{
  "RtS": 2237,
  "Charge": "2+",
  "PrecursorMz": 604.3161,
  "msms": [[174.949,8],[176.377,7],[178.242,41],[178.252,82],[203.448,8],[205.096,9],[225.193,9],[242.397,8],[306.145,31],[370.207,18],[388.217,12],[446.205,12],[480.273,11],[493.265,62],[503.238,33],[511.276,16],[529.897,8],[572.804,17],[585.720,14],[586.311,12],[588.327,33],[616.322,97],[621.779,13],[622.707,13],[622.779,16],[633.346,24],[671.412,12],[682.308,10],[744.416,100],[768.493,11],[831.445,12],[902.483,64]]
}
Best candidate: RTMNIKSATW (0.99)
Mods: none
Elemental formula: C52H86N16O15S
Monoisotopic mass: 1206.6179 Da
Cleavages seen: 6 of 9
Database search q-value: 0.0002
Source protein: Hypoxia-inducible factor 1-alpha (HIF1A, Q16665)
Precursor neutral mass: 1206.618 Da
Peak assignments: b6 = 744.416 | b5 = 616.322 | b8 = 902.483 | b9-H2O++ = 493.265 | b4 = 503.238 | a5 = 588.327 | y2 = 306.145 | y4-H2O = 446.205 | internal KSAT = 388.217 | b7 = 831.445 | y1 = 205.096

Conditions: organism=Homo sapiens. Conditions of this sample: material: CD34-enriched hematopoietic progenitor cells from mobilized blood; clinical group: benign (no hematological malignancy); extract: HLA class I peptides (W6/32 immunoaffinity); method: nano-LC-MS/MS, Orbitrap Fusion Lumos, CID, positive. The spectra come from peptides that were not subjected to protease digestion. Note that fragmentation was by CID.